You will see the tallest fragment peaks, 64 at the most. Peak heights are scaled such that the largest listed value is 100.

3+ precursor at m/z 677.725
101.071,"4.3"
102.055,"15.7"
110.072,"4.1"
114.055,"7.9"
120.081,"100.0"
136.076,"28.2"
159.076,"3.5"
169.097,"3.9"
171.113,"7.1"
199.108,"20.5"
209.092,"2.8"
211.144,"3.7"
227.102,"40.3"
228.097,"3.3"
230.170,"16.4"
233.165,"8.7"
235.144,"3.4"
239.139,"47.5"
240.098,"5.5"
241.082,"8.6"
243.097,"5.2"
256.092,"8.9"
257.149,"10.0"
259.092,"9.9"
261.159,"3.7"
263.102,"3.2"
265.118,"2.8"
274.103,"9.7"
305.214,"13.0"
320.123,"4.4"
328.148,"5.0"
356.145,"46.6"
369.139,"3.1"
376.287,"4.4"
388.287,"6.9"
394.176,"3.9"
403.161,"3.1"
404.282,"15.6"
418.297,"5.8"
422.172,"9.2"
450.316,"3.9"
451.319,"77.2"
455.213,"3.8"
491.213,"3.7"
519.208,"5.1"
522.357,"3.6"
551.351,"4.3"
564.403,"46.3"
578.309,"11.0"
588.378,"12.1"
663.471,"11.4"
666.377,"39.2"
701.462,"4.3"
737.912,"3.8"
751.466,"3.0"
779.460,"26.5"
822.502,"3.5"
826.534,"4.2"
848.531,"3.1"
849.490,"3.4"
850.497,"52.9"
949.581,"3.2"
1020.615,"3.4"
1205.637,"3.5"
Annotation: 451.319: y1+ +K(+304.21), 564.403: y2+ +L, 663.471: y3+ +V, 826.534: y4+ +Y, 404.282: b1+ +(+304.21)-V, 551.351: b2+ +F, 666.377: b3+ +D, 779.460: b4+ +L, 850.497: b5+ +A, 1205.637: b8+ +PEE, 376.287: a1+, 751.466: a4+, 822.502: a5+, 169.097: internal AP, 199.108: internal PE-CO, 209.092: internal PE-H2O, 227.102: internal PE, 241.082: internal EE-H2O, 259.092: internal EE, 263.102: internal FD, 356.145: internal PEE, 519.208: internal PEEY, 102.055: immonium E, 120.081: immonium F, 136.076: immonium Y, 305.214: whole tag
Assignment: (+304.21)-VFDLAPEEYVLK(+304.21)
Probability correct: 99%
Other contenders: -
Calculated monoisotopic mass: 2030.1585 Da | Bond coverage: 9 of 11 | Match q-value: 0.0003 | Measured neutral mass: 2030.153 Da | Order not fixed by the main ion series: P6-E8

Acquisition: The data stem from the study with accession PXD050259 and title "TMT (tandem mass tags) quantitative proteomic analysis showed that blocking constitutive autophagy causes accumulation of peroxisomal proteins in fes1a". The sample under study is from Arabidopsis thaliana. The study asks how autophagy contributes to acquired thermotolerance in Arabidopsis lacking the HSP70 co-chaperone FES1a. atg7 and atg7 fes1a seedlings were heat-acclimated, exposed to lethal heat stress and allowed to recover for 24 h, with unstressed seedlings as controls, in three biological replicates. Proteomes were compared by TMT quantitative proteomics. Sample details: material: seedlings; medium: MS solid medium. For digestion, trypsin was used. Instrument = Q Exactive HF; fragmentation = HCD.